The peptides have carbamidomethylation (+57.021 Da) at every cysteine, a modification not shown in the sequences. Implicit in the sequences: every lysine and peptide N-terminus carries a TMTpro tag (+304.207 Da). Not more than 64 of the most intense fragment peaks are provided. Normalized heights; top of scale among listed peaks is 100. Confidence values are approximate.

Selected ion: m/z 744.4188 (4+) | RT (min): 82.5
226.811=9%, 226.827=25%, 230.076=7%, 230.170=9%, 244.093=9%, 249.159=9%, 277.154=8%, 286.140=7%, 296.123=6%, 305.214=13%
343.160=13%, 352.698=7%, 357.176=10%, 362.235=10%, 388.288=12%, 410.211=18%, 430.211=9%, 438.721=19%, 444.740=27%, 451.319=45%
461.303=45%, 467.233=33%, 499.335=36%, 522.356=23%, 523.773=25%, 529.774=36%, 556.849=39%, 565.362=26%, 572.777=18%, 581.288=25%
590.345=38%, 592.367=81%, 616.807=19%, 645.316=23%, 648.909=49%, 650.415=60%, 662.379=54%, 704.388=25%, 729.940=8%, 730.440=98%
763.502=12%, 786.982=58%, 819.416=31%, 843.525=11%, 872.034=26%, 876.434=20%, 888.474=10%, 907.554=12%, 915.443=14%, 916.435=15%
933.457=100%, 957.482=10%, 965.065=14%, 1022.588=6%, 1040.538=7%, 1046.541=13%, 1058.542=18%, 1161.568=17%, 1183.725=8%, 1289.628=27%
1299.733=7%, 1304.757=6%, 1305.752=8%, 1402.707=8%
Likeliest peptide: GVENDGGLDAGLIYLADKNK (99%)
PTMs: only the fixed ones | Elemental formula: C113[13C]21H219N27[15N]6O41 | Mass error: -4.4 ppm | Matched intensity: 67% | Order not fixed by the main ion series: none
Marked peaks: int ND = 230.076 | int EN = 244.093 | int IY-CO = 249.159 | int IY = 277.154 | int GLD = 286.140 | cleaved tag = 305.214 | int VEN = 343.160 | int GLDA = 357.176 | b_1 = 362.235 | y_1 = 451.319 | b_2 = 461.303 | y_3^2 = 499.335 | y_4^2 = 556.849 | y_2 = 565.362 | b_3 = 590.345 | y_5^2 = 592.367 | y_6^2 = 648.909 | int DKN = 662.379 | b_4 = 704.388 | y_7^2 = 730.440 | y_8^2 = 786.982 | b_5 = 819.416 | y_9^2 = 843.525 | y_10^2 = 872.034 | b_6 = 876.434 | y_11^2 = 907.554 | b_7-H2O = 915.443 | b_7-NH3 = 916.435 | b_7 = 933.457 | y_12^2 = 965.065 | b_8 = 1046.541 | b_9 = 1161.568 | y_5 = 1183.725 | b_11 = 1289.628 | b_12 = 1402.707

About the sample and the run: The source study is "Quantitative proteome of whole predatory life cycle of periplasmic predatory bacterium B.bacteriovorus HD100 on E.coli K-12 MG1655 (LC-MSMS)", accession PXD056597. Species: Bdellovibrio bacteriovorus HD100. Sample conditions: strain: HD100 and K-12 MG1655; material: cell pellet; genotype: wild type; medium: Ca/HEPES buffer. Proteolytic enzyme: trypsin. Spectra from Orbitrap Fusion Lumos.